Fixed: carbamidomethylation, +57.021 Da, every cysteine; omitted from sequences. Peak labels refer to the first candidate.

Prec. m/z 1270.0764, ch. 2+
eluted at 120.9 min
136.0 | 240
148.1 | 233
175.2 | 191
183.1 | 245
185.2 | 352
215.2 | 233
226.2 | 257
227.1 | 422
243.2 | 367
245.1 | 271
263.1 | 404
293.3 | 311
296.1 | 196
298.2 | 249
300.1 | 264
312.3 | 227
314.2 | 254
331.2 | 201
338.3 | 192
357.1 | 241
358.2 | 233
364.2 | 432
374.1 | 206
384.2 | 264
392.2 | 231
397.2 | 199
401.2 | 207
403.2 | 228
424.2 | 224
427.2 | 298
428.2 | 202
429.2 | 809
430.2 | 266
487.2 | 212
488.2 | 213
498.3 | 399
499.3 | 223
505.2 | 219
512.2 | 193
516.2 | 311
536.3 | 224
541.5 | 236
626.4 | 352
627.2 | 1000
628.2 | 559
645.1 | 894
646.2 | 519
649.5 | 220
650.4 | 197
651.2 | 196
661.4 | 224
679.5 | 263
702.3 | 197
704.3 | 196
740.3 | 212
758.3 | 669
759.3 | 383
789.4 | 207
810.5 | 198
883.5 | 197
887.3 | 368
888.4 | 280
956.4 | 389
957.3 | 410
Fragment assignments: 136.0 [imm(Y)]; 148.1 [y(1)+]; 185.2 [b(2)+]; 245.1 [y(2)-H2O+]; 263.1 [y(2)+]; 300.1 [b(3)+]; 374.1 [y(3)-H2O+]; 392.2 [y(3)+]; 401.2 [a(4)+]; 429.2 [b(4)+]; 430.2 [b(4)+ isotope]; 487.2 [y(4)-H2O+]; 488.2 [a(5)+]; 505.2 [y(4)+]; 516.2 [b(5)+]; 627.2 [b(6)-H2O+]; 645.1 [b(6)+]; 740.3 [b(7)-H2O+]; 758.3 [b(7)+]; 759.3 [b(7)+ isotope]; 887.3 [b(8)+]; 956.4 [b(9)-H2O+]
Top candidate: [+26.0157]-ASDESELESLLDATAYEALLEDE, 90%
Monoisotopic mass: 2538.1385 Da; Error: -0.1 ppm; Intensity explained: 43%; Bond coverage: 11 of 22; Observed mass: 2538.138 Da

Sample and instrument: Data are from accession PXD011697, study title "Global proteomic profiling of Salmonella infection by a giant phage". Recorded for this sample: organism: Salmonella enterica serovar Typhimurium; material: cells; medium: M9CA medium with glucose. Digest: trypsin. Acquisition was done on Orbitrap Fusion Lumos. Fragment tolerance: 0.5 m/z.